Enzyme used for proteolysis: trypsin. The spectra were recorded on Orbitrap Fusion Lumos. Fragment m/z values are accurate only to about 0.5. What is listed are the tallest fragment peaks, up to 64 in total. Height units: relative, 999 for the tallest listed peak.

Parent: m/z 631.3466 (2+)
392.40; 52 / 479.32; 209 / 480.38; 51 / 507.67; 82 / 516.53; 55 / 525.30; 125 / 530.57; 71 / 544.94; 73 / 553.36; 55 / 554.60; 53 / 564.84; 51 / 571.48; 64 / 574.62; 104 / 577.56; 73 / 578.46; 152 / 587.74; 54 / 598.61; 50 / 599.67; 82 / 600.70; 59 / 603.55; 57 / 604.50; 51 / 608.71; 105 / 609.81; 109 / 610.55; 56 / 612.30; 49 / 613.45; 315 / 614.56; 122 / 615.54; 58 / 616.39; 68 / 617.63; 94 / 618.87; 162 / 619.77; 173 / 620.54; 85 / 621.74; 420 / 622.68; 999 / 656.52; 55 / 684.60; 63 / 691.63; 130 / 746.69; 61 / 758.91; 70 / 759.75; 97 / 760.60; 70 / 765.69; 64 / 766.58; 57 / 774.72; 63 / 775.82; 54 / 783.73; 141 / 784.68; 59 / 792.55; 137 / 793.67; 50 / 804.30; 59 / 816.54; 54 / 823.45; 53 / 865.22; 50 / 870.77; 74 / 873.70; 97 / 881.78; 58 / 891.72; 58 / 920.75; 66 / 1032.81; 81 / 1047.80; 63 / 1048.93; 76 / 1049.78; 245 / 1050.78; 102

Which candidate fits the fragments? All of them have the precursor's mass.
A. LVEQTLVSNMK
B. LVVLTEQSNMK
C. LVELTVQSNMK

Option A. Number of matched b and y ions: 13 for A, 7 for B and 8 for C.

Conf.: almost certain
Peak identities: {"392.40": "y(3)", "479.32": "y(4)", "480.38": "y(4) iso1", "571.48": "b(5)", "578.46": "y(5)", "622.68": "parent-H2O(2+)", "684.60": "b(6)", "691.63": "y(6)", "765.69": "b(7)-H2O", "783.73": "b(7)", "784.68": "b(7) iso1", "792.55": "y(7)", "793.67": "y(7) iso1", "870.77": "b(8)", "920.75": "y(8)", "1049.78": "y(9)", "1050.78": "y(9) iso1"}